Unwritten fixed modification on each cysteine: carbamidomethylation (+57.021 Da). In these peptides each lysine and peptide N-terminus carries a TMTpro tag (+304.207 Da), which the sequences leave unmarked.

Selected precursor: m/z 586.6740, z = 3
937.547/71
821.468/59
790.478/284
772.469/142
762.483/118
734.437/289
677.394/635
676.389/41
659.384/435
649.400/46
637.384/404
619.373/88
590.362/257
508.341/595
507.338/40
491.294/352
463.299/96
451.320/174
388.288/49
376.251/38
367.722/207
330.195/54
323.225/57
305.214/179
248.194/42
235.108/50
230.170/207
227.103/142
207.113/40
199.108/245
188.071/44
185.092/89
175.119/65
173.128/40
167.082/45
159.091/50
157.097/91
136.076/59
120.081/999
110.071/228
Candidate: WVSIFSPEGK (0.99)
PTMs: only the fixed ones | Intensity explained: 87% | Bond coverage: 9 of 9 | From protein: Tripartite motif-containing protein 3 (TRIM3, O75382) | Precursor neutral mass: 1757.000 Da | Residues whose order the peaks leave open: none
Ion assignments:
120.081 → imm F
157.097 → int. SP-CO
159.091 → imm W
167.082 → int. SP-H2O
185.092 → int. SP
199.108 → int. PE-CO
207.113 → int. FS-CO
227.103 → int. PE
235.108 → int. FS
305.214 → intact tag
367.722 → y4^2
451.320 → y1
463.299 → a1
491.294 → b1
508.341 → y2
590.362 → b2
619.373 → y3-H2O
637.384 → y3
649.400 → a3
659.384 → b3-H2O
677.394 → b3
734.437 → y4
762.483 → a4
772.469 → b4-H2O
790.478 → b4
821.468 → y5
937.547 → b5

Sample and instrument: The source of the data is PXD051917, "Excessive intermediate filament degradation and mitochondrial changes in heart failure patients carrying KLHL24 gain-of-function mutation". Species sampled: Homo sapiens. Digest: trypsin. The spectra come from Orbitrap Exploris 480, and fragmentation was by HCD.